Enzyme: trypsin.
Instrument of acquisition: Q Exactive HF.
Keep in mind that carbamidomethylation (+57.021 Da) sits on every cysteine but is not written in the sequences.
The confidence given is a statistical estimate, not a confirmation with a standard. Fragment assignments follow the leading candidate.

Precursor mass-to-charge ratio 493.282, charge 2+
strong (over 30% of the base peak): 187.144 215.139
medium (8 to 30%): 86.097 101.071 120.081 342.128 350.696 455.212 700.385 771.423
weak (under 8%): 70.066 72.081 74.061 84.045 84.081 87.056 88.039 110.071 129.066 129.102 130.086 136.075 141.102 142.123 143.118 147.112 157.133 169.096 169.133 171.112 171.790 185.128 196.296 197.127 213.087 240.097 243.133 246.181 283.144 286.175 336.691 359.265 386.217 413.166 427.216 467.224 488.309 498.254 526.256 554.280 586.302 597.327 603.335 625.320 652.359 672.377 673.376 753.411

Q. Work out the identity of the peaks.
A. P immonium = 70.07, V immonium = 72.08, a1 = 74.06, E-18 immonium = 84.05, K-17 immonium = 84.08, L/I immonium = 86.10, D immonium = 88.04, y1-18 = 129.10, y1-17 = 130.09, int(AP-28) = 141.10, y1 = 147.11, int(LA-28) = 157.13, int(AP) = 169.10, int(LA) = 185.13, a2 = 187.14, b2-18 = 197.13, int(PD) = 213.09, b2 = 215.14, int(EI) = 243.13, y2 = 246.18, b3 = 286.18, int(PDE) = 342.13, y6^2 = 350.70, y3 = 359.27, y7^2 = 386.22, int(APDE) = 413.17, int(PDEI) = 455.21, y4 = 488.31, b5 = 498.25, int(PDEIV) = 554.28, y5-17 = 586.30, y5 = 603.34, y6 = 700.39, y7-18 = 753.41, y7 = 771.42

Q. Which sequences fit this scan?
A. TLAPDEIVK (firm)

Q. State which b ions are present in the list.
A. b2, b3 and b5.